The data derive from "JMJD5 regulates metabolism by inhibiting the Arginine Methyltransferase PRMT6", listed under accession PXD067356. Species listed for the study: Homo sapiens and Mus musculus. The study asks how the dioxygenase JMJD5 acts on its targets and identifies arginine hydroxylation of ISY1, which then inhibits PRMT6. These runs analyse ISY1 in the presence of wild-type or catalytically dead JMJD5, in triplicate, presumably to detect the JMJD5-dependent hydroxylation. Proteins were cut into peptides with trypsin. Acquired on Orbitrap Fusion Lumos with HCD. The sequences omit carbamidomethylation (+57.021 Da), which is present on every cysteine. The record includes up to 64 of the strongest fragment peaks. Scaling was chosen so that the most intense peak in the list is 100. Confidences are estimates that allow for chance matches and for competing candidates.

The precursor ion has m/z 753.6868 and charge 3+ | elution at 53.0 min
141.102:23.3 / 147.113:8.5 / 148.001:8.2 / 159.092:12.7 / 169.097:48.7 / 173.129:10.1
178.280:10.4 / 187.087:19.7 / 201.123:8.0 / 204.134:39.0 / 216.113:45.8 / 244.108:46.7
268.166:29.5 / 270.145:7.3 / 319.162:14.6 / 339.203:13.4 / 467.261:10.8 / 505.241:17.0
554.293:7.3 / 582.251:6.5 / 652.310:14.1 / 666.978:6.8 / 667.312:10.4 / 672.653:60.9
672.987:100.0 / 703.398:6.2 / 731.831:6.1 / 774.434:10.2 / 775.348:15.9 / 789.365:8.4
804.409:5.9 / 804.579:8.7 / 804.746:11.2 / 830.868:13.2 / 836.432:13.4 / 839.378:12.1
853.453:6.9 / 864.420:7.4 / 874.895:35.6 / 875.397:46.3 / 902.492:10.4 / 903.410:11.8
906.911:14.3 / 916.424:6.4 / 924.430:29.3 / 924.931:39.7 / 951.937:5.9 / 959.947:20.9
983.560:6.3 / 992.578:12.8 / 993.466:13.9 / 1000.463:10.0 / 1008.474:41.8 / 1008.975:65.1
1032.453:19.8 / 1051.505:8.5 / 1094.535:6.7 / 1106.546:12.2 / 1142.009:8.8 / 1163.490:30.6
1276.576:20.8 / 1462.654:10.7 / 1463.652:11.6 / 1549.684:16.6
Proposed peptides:
1) GWPAVAQSWLMENHFWDGK	secure
Modifications: none; Bond coverage: 17 of 18; Order taken from the database: G1-W2
Assigned peaks: y17^3+i 672.987 | y17^2+i 1008.975 | y17^3 672.653 | internal PA 169.097 | b2 244.108 | y14^2+i 875.397 | a2 216.113 | y17^2 1008.474 | y15^2+i 924.931 | y2 204.134 | y14^2 874.895 | y9 1163.490 | internal PAV 268.166 | y15^2 924.430 | internal PA-CO 141.102 | y16^2 959.947 | y10 1276.576 | y8 1032.453 | y4 505.241 | y12 1549.684 | y12^2 775.348 | y3 319.162 | y5 652.310 | internal PAVA 339.203 | y13-NH3^2 830.868 | immonium W 159.092 | y13^2 839.378 | y7 903.410 | y11+i 1463.652 | internal PAVAQ 467.261 | y11 1462.654 | y1 147.113 | y6 789.365 | internal PAVAQS 554.293 | y9^2 582.251 | y11^2 731.831